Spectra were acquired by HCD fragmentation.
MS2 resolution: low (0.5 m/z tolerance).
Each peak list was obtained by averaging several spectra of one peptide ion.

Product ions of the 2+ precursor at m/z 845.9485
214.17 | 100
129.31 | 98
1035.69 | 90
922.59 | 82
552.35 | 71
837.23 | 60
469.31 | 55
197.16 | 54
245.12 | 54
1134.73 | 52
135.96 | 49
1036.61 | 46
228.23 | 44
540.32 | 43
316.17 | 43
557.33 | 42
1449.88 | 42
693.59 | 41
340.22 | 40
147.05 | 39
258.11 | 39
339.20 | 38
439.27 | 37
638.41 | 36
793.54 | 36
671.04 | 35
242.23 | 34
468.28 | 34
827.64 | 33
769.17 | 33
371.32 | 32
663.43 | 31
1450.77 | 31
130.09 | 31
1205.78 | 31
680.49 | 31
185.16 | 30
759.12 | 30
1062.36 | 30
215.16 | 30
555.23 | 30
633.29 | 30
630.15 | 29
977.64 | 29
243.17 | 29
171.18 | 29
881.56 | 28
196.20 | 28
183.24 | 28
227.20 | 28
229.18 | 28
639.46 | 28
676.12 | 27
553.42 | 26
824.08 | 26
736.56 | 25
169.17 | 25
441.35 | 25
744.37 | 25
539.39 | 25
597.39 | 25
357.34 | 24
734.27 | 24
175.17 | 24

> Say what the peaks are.
mz,ion
147.05,y(1)
214.17,a(2)
242.23,b(2)
339.20,b(3)-H2O
340.22,b(3)-NH3
357.34,b(3)
439.27,y(3)
468.28,b(4)-H2O
469.31,b(4)-NH3
539.39,b(5)-H2O
540.32,b(5)-NH3
552.35,y(4)
553.42,y(4) iso1
557.33,b(5)
638.41,b(6)-H2O
680.49,y(5)
793.54,y(6)
837.23,parent-H2O^2
881.56,b(8)-NH3
922.59,y(7)
1035.69,y(8)
1036.61,y(8) iso1
1134.73,y(9)
1205.78,y(10)
1449.88,y(12)
1450.77,y(12) iso1

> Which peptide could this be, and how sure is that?
- QIDEAVLEIQLYEK (0.99)